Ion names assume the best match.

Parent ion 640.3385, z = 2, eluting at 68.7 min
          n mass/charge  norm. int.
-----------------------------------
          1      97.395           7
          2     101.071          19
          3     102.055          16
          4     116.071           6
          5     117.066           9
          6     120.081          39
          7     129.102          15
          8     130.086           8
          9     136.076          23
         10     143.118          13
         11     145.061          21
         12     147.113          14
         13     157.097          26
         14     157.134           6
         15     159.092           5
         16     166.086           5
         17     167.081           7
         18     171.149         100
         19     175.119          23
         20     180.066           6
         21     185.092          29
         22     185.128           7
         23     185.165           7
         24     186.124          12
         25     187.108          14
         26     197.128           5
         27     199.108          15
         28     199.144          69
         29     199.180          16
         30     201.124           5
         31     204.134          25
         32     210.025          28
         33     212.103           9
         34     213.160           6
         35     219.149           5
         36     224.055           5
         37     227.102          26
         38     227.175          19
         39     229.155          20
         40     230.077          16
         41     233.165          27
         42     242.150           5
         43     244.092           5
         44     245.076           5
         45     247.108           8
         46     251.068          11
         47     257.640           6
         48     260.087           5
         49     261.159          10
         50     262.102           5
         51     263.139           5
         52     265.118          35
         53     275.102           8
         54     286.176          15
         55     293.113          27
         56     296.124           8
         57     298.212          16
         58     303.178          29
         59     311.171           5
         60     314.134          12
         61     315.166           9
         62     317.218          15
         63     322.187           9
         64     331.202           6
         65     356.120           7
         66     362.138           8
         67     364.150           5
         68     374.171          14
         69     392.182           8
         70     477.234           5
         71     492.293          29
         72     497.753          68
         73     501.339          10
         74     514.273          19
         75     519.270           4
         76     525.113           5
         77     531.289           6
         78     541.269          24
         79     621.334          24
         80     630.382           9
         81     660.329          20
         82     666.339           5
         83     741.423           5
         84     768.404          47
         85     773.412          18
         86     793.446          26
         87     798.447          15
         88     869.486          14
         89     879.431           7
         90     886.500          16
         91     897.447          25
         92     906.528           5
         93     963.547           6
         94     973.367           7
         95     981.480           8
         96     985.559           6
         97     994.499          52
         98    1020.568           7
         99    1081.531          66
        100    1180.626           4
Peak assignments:
  175.119 y1
  322.187 y2
  492.293 y4
  621.334 y5
  311.171 y5++
  768.404 y6
  897.447 y7
  994.499 y8
  497.753 y8++
  1081.531 y9
  541.269 y9++
  199.144 b2
  286.176 b3
  879.431 y7-H2O
  171.149 a2
  296.124 internal SPE-H2O
  314.134 internal SPE
  374.171 internal PEF
  102.055 Imm-E
  120.081 Imm-F
Best hit: VVSPEFEGIFR - 0.99
Modifications: none
Elemental formula: C60H90N14O17
Theoretical neutral mass: 1278.6608 Da
Precursor mass error: +1.3 ppm
Explained intensity: 41%
Backbone bonds with an ion: 8 of 10
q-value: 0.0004
From protein: Acetyl-CoA hydrolase (PLOB_00008809, A0ABN8QP81)
Location: 121-131
Order not shown by the fragments: G8-I9
Apparently also in the isolation window: EYVLLELDQR, 2+, precursor 639.34. Ions: b2 293.113, y2 303.178, b3 392.182, y4 531.289, y5 660.329, y6 773.412, y7 886.500

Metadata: Source organism: Porites lobata. Recorded for this sample: material: coral fragment; extract: host S9 post-mitochondrial protein fraction, tryptic digest. The protease used was trypsin. These are HCD spectra acquired on Q Exactive.